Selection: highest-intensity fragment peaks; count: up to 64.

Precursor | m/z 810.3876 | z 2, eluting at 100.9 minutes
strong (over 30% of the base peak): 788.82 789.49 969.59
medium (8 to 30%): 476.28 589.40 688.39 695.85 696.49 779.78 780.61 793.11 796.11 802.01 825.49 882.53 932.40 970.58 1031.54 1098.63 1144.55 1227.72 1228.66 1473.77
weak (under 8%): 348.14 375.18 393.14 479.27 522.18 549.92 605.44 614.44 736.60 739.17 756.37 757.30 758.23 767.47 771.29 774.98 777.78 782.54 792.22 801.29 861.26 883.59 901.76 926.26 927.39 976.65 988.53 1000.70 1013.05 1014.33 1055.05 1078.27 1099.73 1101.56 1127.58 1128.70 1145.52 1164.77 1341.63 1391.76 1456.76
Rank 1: [Carbamyl]-WYEESGHVITLDK (prob. 80%)
Neutral mass: 1618.761 Da
Fragment assignments: [(393.14, "b2"), (476.28, "y4"), (522.18, "b3"), (549.92, "y10²⁺"), (589.40, "y5"), (688.39, "y6"), (695.85, "y12²⁺"), (825.49, "y7"), (882.53, "y8"), (883.59, "y8+i"), (932.40, "b7"), (969.59, "y9"), (970.58, "y9+i"), (1031.54, "b8"), (1098.63, "y10"), (1099.73, "y10+i"), (1144.55, "b9"), (1145.52, "b9+i"), (1227.72, "y11"), (1228.66, "y11+i"), (1473.77, "b12")]

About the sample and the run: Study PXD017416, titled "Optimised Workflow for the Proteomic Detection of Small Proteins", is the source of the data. This sample is of Bacillus subtilis subsp. subtilis str. 168 origin. Experimental condition: strain: 168 trp+; material: cells; extract: Lys-C digest; method: LTQ Orbitrap Elite, CID. Precursors were fragmented using CID. Low-resolution MS/MS; allow 0.5 m/z on fragment masses.